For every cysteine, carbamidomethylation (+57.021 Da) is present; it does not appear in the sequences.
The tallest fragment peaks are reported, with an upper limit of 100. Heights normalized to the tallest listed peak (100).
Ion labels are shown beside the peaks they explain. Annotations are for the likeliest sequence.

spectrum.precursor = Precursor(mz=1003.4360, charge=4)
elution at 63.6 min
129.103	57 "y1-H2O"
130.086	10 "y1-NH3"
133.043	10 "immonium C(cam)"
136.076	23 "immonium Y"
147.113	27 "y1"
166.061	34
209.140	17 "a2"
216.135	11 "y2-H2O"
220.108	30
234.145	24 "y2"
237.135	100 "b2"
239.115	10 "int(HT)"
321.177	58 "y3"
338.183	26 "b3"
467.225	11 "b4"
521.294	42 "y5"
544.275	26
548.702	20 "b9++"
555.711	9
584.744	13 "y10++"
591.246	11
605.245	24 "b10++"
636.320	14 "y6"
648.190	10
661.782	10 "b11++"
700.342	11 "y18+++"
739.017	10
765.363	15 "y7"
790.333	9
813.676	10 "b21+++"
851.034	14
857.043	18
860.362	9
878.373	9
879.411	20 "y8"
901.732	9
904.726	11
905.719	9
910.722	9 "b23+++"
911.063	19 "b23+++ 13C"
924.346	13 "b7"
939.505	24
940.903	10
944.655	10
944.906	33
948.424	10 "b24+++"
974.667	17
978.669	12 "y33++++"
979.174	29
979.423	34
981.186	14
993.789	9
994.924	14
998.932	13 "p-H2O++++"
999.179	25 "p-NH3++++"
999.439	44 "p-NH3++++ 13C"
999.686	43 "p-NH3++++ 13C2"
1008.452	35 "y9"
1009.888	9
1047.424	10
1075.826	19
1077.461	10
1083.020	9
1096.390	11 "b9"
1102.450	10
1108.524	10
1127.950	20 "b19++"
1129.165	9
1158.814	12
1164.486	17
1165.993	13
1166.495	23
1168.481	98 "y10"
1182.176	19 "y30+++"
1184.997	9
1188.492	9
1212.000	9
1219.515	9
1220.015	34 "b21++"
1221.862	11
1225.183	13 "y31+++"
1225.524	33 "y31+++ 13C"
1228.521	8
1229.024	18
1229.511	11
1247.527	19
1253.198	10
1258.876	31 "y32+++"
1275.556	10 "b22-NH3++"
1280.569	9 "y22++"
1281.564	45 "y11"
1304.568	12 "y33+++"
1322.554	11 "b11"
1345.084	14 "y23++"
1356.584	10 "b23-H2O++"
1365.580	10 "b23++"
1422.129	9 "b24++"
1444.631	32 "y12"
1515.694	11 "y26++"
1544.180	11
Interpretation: VHTECCHGDLLECADDRADLAKYICENQ(deam)DSISSK
Estimated confidence: highly likely, 85%
Could also be: VHTECCHGDLLECADDRADLAKYICEN(deam)QDSISSK, less likely, 10%
Modifications: deamidation on Q28 | Elemental formula: C162H256N48O63S4 | Theoretical neutral mass: 4009.7187 Da | Precursor error: -0.9 ppm | Species: Homo sapiens | Observed mass: 4009.715 Da | Residues the ladder does not order: C5-H7, C13-D16, R17-D19, L20-A21, S30-I31

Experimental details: Sampled organism(s): Homo sapiens. Conditions of this sample: clinical group: histologically normal; time: fetal; material: gut; extract: basic reversed-phase peptide fractionation; method: basic reversed-phase fractionation, LTQ Orbitrap Elite; fraction: 01. Proteins were subjected to digestion with trypsin. Spectra were acquired by HCD fragmentation.